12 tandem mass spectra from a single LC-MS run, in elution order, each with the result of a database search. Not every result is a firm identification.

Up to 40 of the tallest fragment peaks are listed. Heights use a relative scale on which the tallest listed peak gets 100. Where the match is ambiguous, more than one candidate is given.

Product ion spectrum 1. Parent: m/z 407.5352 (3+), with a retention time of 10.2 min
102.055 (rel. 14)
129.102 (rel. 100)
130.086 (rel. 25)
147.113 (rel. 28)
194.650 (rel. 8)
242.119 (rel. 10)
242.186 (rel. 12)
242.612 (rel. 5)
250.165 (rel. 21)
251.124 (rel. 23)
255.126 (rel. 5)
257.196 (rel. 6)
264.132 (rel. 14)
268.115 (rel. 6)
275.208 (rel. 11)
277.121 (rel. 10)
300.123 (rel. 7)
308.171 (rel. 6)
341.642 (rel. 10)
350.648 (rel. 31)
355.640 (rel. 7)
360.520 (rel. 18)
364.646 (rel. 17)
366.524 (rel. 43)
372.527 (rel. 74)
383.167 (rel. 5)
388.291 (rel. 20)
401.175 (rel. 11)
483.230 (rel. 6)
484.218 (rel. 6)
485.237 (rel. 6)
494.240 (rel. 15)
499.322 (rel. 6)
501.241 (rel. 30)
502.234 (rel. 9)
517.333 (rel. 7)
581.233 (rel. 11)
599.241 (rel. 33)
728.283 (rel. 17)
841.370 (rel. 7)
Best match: no peptide assigned
Precursor neutral mass: 1219.584 Da

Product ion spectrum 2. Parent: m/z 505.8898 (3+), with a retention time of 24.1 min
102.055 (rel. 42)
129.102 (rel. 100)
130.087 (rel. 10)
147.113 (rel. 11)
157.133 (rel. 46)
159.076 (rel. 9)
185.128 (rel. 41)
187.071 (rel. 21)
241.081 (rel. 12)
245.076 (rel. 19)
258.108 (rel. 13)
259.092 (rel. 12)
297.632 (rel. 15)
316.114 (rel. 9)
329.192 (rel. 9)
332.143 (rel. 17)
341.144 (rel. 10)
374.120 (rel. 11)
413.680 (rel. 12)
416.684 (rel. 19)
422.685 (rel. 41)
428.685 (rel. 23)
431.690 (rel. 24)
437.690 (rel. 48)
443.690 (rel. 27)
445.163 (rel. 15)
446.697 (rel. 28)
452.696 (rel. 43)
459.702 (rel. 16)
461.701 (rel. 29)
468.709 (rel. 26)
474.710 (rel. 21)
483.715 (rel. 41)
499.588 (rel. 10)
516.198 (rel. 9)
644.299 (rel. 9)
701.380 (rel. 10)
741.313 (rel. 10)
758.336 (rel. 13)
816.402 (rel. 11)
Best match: unidentified
Precursor neutral mass: 1514.648 Da

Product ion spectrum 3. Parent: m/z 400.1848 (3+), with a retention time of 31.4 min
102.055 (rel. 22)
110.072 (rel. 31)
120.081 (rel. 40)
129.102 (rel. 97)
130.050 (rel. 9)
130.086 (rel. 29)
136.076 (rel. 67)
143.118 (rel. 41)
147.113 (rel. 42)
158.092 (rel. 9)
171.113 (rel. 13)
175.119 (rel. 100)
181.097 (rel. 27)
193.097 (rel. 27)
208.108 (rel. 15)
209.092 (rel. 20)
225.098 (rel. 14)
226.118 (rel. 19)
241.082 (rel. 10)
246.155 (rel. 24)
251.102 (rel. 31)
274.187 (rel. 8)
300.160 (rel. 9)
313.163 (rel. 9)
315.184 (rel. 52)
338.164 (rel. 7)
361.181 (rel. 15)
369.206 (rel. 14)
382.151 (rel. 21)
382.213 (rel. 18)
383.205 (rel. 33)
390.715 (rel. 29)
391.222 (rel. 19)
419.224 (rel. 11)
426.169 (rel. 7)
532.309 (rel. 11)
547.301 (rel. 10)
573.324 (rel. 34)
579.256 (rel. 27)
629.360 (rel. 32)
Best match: unidentified
Precursor neutral mass: 1197.533 Da

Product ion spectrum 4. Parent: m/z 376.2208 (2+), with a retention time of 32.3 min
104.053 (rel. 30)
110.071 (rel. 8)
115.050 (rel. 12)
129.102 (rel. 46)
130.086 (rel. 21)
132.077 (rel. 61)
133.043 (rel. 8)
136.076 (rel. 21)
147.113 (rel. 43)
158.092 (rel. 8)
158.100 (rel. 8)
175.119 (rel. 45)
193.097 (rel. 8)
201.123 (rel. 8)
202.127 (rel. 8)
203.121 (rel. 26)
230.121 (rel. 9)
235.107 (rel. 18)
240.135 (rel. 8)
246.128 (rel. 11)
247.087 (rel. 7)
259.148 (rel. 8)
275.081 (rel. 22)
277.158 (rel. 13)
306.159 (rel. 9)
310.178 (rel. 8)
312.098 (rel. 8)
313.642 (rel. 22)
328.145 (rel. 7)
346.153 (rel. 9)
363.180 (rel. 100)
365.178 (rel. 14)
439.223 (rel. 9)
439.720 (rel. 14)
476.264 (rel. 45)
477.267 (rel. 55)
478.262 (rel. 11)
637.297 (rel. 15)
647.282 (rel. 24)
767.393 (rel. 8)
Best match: no reliable match
Precursor neutral mass: 750.427 Da

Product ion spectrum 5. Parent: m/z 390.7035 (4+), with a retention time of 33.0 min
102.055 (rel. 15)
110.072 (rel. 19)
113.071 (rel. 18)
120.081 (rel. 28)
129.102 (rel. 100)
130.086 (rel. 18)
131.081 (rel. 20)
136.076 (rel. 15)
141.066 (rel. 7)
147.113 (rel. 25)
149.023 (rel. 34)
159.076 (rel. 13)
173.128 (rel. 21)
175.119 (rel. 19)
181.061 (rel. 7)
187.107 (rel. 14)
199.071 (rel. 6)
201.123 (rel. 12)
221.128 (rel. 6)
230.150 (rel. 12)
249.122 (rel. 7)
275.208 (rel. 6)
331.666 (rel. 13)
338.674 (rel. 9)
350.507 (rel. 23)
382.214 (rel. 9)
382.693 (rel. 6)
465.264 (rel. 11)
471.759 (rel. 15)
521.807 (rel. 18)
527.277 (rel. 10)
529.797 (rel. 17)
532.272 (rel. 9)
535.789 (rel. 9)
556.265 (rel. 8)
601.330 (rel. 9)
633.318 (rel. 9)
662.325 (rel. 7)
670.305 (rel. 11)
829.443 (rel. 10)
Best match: not identified
Precursor neutral mass: 1558.785 Da

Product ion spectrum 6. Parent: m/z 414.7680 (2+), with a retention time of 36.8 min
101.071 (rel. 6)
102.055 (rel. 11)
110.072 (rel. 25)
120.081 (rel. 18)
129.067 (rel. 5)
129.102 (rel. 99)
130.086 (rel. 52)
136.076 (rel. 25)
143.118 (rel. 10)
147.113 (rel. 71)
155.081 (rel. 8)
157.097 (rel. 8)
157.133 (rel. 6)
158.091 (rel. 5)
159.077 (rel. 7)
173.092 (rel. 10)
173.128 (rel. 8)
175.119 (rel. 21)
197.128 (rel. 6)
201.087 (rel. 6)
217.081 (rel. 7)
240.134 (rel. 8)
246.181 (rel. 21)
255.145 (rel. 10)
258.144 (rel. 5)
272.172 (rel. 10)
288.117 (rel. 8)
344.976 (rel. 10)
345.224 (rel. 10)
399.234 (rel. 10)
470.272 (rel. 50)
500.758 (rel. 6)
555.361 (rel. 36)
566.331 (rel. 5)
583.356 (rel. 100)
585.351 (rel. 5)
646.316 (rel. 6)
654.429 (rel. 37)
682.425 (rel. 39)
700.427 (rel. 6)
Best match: RIEAIVK (75%); else none of these (25%)
Precursor neutral mass: 827.521 Da
Marked peaks:
| m/z | ion |
|---|---|
| 102.055 | imm E |
| 129.102 | y1-H2O |
| 130.086 | y1-NH3 |
| 147.113 | y1 |
| 173.092 | internal-EA-CO |
| 201.087 | internal-EA |
| 246.181 | y2 |
| 399.234 | b3 |
| 470.272 | b4 |
| 555.361 | a5 |
| 566.331 | b5-NH3 |
| 583.356 | b5 |
| 654.429 | a6 |
| 682.425 | b6 |

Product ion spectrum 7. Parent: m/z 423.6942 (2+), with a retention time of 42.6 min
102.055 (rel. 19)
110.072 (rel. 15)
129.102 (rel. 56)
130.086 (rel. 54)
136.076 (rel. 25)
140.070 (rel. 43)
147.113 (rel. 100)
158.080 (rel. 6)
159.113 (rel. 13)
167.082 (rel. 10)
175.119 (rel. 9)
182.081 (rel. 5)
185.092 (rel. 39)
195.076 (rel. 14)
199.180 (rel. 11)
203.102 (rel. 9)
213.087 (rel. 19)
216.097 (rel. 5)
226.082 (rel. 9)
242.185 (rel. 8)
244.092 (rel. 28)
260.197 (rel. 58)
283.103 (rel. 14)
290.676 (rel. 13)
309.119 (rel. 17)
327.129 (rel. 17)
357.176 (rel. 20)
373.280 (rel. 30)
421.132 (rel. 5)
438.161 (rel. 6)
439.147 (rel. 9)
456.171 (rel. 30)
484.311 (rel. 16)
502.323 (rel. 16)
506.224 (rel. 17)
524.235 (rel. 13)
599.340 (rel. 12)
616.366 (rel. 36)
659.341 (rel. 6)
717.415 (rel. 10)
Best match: not identified
Precursor neutral mass: 845.374 Da

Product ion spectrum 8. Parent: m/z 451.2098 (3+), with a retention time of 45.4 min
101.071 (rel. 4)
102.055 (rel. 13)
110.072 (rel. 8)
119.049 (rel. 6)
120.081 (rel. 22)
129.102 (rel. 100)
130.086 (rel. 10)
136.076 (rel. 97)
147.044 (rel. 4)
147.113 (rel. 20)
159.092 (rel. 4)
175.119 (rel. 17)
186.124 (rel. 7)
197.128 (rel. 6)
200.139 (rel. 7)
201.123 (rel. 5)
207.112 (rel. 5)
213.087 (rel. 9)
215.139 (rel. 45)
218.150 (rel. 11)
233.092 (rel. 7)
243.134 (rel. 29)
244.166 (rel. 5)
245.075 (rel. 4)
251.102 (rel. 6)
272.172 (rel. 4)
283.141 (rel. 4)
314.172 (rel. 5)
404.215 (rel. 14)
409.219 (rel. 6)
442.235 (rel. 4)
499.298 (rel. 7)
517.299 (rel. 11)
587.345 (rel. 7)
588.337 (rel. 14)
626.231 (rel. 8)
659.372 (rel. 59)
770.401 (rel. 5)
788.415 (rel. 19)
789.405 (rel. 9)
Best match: not identified
Precursor neutral mass: 1350.608 Da

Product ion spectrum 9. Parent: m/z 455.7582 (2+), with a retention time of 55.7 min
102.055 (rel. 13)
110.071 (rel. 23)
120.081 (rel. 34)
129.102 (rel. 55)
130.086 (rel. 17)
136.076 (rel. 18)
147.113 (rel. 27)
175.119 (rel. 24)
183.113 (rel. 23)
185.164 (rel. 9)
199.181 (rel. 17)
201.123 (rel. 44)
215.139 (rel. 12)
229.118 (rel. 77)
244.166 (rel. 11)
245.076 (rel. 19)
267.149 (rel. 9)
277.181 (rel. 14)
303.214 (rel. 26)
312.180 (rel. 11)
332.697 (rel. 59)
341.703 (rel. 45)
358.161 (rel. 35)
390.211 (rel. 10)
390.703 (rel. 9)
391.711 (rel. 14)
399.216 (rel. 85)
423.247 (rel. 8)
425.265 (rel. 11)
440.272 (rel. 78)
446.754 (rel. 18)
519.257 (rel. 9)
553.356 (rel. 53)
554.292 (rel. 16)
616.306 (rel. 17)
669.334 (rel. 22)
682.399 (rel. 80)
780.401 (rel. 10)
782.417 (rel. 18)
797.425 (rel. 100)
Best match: no confident match
Precursor neutral mass: 909.502 Da

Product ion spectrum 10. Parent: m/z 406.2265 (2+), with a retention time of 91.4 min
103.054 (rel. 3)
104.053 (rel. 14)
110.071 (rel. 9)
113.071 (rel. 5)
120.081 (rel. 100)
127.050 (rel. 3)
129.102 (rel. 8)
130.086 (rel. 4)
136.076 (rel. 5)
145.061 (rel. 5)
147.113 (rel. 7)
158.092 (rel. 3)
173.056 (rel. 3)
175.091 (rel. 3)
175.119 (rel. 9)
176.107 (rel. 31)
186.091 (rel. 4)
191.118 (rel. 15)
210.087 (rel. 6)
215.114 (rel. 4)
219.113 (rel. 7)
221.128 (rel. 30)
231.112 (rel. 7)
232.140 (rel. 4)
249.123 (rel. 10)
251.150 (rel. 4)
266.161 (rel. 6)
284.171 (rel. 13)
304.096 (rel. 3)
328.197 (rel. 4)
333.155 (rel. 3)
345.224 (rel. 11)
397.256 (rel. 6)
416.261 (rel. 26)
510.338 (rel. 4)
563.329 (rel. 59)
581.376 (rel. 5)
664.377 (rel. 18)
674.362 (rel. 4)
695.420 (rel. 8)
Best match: FTFALGR (95%)
Bond coverage: 6 of 6 | Organism: Mus musculus | Precursor neutral mass: 810.438 Da
Marked peaks:
| m/z | ion |
|---|---|
| 120.081 | imm F |
| 158.092 | y1-NH3 |
| 175.119 | y1 |
| 191.118 | internal-FA-CO |
| 215.114 | y2-NH3 |
| 219.113 | internal-FA |
| 221.128 | a2 |
| 231.112 | b2-H2O |
| 232.140 | y2 |
| 249.123 | b2 |
| 328.197 | y3-NH3 |
| 345.224 | y3 |
| 416.261 | y4 |
| 563.329 | y5 |
| 664.377 | y6 |
Probably co-isolated: DGMAFNALIHK/3 at m/z 406.21, with y1 147.113, b2 173.056, y2 284.171, b3 304.096, y3 397.256, y4 510.338, y5 581.376, y6 695.420

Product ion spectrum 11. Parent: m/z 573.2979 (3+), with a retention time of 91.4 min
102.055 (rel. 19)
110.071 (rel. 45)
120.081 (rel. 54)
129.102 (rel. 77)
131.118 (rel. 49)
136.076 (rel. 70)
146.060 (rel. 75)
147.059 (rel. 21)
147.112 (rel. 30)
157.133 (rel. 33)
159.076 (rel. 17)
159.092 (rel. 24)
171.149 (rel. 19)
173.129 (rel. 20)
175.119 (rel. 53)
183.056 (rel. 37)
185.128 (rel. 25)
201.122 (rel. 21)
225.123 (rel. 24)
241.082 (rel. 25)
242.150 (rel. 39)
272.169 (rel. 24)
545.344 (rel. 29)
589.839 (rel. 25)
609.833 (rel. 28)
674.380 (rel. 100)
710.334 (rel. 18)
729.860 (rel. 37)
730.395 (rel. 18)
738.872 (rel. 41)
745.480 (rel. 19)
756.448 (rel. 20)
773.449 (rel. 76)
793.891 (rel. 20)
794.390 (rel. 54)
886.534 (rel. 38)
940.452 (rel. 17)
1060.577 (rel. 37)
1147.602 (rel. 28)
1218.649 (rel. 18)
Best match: no peptide assigned
Precursor neutral mass: 1716.872 Da

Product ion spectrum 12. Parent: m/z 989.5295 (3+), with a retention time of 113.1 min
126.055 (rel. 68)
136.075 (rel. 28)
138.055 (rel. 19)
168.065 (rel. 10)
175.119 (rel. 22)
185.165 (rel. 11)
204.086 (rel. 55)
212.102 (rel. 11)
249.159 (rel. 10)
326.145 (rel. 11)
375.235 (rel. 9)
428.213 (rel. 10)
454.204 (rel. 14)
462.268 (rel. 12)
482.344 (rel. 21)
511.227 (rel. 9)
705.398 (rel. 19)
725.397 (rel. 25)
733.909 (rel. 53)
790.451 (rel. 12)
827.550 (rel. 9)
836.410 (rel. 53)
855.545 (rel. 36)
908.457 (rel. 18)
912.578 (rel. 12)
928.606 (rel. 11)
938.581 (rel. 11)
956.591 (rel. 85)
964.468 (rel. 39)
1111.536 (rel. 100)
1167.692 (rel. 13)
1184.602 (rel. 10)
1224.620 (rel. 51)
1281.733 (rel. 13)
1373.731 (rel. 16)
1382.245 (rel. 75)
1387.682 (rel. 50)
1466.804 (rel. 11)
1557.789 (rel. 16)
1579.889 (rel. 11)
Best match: no reliable match
Precursor neutral mass: 2965.567 Da

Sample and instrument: Species sampled: Mus musculus. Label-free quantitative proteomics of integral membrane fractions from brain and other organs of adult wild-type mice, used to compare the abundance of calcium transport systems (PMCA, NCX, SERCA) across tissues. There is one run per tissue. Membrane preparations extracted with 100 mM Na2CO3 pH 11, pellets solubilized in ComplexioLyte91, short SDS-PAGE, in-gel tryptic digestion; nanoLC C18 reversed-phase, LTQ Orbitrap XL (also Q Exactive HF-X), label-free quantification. Proteins were subjected to digestion with trypsin.